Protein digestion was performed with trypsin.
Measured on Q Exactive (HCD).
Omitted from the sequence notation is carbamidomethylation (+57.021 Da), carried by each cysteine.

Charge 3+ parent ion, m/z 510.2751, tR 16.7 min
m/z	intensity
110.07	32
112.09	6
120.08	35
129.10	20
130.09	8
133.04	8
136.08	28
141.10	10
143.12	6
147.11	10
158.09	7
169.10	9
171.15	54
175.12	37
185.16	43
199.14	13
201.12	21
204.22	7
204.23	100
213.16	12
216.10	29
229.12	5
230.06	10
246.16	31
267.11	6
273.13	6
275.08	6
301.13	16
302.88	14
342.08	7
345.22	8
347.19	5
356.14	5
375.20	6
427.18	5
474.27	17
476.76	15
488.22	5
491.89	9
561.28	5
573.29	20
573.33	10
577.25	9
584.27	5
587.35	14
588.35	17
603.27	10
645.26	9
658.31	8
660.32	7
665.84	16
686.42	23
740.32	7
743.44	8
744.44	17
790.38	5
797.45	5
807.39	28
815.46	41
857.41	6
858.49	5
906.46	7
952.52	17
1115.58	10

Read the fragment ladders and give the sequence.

For the precursor at m/z 510.2751 in charge state 3+, the neutral mass is 1527.803 Da.

The y series is read from the C-terminus and starts from water plus a proton (19.018):
y1 175.12: +156.10 = R
y2 246.16: +71.04 = A
y3 375.20: +129.04 = a mass that would fit E
y4 474.27: +99.07 = V
y5 573.33: +99.06 = V
y6 686.42: +113.09 = L/I
y7 815.46: +129.04 = E
y8 952.52: +137.06 = H
y9 1115.58: +163.06 = Y
Mass difference, last y ion to MH+: 413.23 = unidentified residues

Sequence with mass gaps: {413.23}YHELVV{129.04}AR. Read L as L or I.

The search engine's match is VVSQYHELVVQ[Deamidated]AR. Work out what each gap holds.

VVSQ weighs 413.227, for the gap of 413.23.
Q[Deamidated] weighs 129.043, for the gap of 129.04.
Calculated mass 1527.805 Da; observed 1527.803 Da.

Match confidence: near certain
Fragment ions:
a2	171.15
y7	815.46
y1	175.12
imm(H)	110.07
y2	246.16
imm(Y)	136.08
y6	686.42
y8	952.52
y4	474.27
y11(2+)	665.84
y8(2+)	476.76
b2	199.14
y9	1115.58
y5	573.33
y1-NH3	158.09
imm(R-NH3)	112.09
y3	375.20
y7-H2O	797.45